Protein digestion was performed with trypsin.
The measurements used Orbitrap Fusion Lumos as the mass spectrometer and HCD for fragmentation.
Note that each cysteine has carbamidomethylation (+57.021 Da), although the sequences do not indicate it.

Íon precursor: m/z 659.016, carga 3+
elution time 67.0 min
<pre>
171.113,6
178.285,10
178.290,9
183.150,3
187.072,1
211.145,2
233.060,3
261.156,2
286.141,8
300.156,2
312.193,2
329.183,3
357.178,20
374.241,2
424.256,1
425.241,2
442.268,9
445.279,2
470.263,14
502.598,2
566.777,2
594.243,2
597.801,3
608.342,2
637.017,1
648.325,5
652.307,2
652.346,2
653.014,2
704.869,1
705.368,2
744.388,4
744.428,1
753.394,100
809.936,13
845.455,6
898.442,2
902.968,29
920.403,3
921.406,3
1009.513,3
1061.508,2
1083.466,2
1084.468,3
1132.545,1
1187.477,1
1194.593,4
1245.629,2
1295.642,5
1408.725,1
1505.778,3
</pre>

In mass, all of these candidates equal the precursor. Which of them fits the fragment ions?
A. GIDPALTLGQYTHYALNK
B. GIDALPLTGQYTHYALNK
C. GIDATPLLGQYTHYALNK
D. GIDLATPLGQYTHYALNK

B, sequence GIDALPLTGQYTHYALNK.

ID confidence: almost certain, 99%
Identified fragments: b2 at 171.113, internal LP-CO at 183.150, internal DA at 187.072, internal LP at 211.145, y2 at 261.156, b3 at 286.141, internal IDA at 300.156, internal PLT at 312.193, a4 at 329.183, b4 at 357.178, y3 at 374.241, a5 at 442.268, y4 at 445.279, b5 at 470.263, y10++ at 597.801, y5 at 608.342, y11++ at 648.325, precursor-H2O+++ at 653.014, y12++ at 704.869, y12++ 13C at 705.368, y13-H2O++ at 744.388, y13++ at 753.394, y14++ at 809.936, y15++ at 845.455, y16++ at 902.968, y8 at 1009.513, y10 at 1194.593, y11 at 1295.642, y12 at 1408.725, y13 at 1505.778